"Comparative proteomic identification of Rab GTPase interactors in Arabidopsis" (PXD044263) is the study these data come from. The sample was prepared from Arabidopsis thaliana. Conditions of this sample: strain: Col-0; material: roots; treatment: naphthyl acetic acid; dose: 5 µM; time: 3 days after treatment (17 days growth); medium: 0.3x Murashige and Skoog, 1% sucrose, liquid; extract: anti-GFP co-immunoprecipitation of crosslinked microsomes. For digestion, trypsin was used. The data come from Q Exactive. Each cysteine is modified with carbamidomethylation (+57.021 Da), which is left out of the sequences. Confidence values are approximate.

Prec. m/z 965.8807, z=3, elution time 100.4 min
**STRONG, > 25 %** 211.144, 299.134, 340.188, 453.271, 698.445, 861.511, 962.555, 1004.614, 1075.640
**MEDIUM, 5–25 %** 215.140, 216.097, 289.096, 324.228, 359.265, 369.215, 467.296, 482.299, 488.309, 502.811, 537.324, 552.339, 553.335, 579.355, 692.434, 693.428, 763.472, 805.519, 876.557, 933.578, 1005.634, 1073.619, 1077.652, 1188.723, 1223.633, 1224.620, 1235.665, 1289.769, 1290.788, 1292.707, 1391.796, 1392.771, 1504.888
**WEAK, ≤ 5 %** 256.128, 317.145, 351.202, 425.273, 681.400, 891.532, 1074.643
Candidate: IPIPASLLAGACAGVSQTLLTYPLELVK
Confidence: 99%
Modifications: only the fixed ones
Elemental formula: C133H223N31O38S
Theoretical neutral mass: 2894.6191 Da
Error: +0.4 ppm
Backbone bonds with an ion: 17 of 27
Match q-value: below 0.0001
Organism: Arabidopsis thaliana
Residues the ladder does not order: I1-P2, P4-S6, C12-G14, V15-Q17, P23-L24, L26-K28
Identified fragments: 211.144 (b2) | 215.140 (int TL) | 216.097 (int SQ) | 256.128 (int PAS) | 289.096 (int GAC) | 299.134 (int SQT-H2O) | 317.145 (int SQT) | 324.228 (b3) | 340.188 (int PLE) | 359.265 (y3) | 369.215 (int IPAS) | 453.271 (int PLEL) | 482.299 (int PASLL) | 488.309 (y4) | 552.339 (int PLELV) | 553.335 (int PASLLA) | 579.355 (b6) | 692.434 (b7) | 698.445 (y6) | 805.519 (b8) | 861.511 (y7) | 876.557 (b9) | 933.578 (b10) | 962.555 (y8) | 1004.614 (b11) | 1075.640 (y9) | 1188.723 (y10) | 1289.769 (y11) | 1292.707 (b14)